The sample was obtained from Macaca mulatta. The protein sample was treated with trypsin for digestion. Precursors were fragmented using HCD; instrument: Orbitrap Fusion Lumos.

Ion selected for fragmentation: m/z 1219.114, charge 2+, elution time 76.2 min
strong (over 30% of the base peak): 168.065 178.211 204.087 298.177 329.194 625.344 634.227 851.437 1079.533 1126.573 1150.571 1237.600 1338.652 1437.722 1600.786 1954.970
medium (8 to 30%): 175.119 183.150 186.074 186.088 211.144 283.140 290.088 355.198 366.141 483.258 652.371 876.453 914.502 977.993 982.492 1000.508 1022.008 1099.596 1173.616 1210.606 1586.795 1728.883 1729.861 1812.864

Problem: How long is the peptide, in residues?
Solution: Residues: 23.

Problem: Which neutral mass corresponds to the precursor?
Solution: Using (m/z − 1.00728) × 2, the mass is 2436.213 Da.

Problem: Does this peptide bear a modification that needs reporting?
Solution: No, nothing to report.

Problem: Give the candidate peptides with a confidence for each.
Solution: GQPLSPEKYVTSAPMPEPQAPGR [99%]

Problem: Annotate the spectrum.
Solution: 175.12 = y(1) | 329.19 = y(3) | 625.34 = y(6) | 851.44 = y(8) | 982.49 = y(9) | 1079.53 = y(10) | 1150.57 = y(11) | 1237.60 = y(12) | 1338.65 = y(13) | 1437.72 = y(14) | 1600.79 = y(15) | 1728.88 = y(16) | 1954.97 = y(18) | 977.99 = y(18)^2 | 1126.57 = y(21)^2 | 186.09 = b(2) | 283.14 = b(3) | 483.26 = b(5) | 1000.51 = b(9) | 1099.60 = b(10) | 1586.80 = b(15) | 1210.61 = prec-NH3^2 | 183.15 = int. PL-CO | 211.14 = int. PL | 298.18 = int. PLS | 355.20 = int. PEK | 652.37 = int. PLSPEK

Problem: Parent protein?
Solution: Ig-like domain-containing protein (EGK_18625, G7MWV9), residues 516 to 538; number of other genes with the same peptide: 6.

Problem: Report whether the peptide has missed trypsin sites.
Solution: Cleavage was missed after K8, for a total of 1.